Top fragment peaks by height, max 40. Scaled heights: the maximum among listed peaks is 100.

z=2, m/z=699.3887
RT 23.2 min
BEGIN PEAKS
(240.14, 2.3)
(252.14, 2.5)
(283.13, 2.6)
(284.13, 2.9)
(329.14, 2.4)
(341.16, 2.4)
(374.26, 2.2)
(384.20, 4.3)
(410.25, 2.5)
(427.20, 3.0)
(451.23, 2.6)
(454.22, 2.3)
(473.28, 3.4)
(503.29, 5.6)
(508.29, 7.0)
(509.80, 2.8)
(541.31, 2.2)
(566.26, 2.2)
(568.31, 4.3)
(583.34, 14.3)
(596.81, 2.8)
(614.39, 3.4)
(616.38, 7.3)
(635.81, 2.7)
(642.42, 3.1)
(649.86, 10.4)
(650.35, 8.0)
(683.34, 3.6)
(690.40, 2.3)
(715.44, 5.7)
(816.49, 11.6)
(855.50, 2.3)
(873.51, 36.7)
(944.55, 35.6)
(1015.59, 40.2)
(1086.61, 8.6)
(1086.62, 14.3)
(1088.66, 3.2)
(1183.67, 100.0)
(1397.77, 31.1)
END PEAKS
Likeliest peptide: VDPAAAGTVIEKAR (confidence 99%)
Mods: none
Elemental formula: C60H104N18O20
Calculated monoisotopic mass: 1396.7674 Da
Cleavages seen: 10 of 13
Specificity: one end was not made by the enzyme
Residues whose order the peaks leave open: E11-R14
Peaks accounted for: 1183.67 is y12, 1015.59 is y10, 873.51 is y8, 944.55 is y9, 1397.77 is parent, 583.34 is y12-H2O²⁺, 1086.62 is y11, 816.49 is y7, 649.86 is y13²⁺, 616.38 is y5, 508.29 is y10²⁺, 715.44 is y6, 503.29 is y4, 683.34 is b8, 284.13 is internal-DPA, 240.14 is internal-PAA, 855.50 is y8-H2O, 454.22 is b5

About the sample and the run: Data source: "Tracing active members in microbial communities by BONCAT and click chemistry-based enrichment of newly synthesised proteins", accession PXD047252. Species in the dataset: Saccharomyces cerevisiae and Escherichia coli str. K-12 substr. W3110. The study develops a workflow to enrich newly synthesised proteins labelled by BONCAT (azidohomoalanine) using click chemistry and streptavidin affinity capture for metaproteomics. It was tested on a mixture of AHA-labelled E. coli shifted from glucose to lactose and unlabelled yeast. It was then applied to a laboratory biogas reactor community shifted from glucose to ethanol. The sample: extract: newly synthesised protein eluate (amino acid-blocked streptavidin beads). Digested with trypsin. Data acquired on Bruker Daltonics timsTOF series.